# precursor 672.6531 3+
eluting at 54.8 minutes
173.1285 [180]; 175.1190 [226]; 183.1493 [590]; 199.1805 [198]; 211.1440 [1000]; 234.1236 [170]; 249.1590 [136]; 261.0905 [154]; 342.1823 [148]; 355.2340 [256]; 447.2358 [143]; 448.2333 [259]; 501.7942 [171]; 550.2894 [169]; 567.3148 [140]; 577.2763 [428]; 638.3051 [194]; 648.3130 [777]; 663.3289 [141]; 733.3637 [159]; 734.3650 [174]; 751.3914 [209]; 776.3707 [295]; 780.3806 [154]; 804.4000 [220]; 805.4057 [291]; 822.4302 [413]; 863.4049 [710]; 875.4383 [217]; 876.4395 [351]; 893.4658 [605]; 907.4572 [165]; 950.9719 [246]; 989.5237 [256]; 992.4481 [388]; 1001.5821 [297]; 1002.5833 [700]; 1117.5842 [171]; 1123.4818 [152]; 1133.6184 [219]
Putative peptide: GIHC[Carbamidomethyl]GLLAAMESQAEC[Carbamidomethyl]LR, probability 0.99
Modified residues: carbamidomethylation on C4 and carbamidomethylation on C16
Chemical formula: C82H138N26O27S3
Backbone bonds with an ion: 11 of 17
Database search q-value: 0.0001
Protein's organism: Psylliodes chrysocephalus
Measured neutral mass: 2014.937 Da
Assignments: y1 (175.12); internal-ME (261.09); internal-GLLA (355.23); b9^2+ (447.24); y3 (448.23); y4 (577.28); b6 (638.31); y5 (648.31); b7 (751.39); y6 (776.37); b8 (822.43); y7 (863.40); b9 (893.47); y8 (992.45); y9 (1123.48)

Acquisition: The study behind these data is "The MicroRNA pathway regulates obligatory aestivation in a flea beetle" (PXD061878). The sample originates from Psylliodes chrysocephalus. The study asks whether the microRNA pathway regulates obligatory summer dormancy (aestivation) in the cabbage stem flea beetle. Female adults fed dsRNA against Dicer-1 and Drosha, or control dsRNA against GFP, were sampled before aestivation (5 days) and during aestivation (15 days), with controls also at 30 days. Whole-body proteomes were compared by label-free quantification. The proteins were cleaved with trypsin. Fragmentation was carried out by HCD, with Q Exactive as the instrument.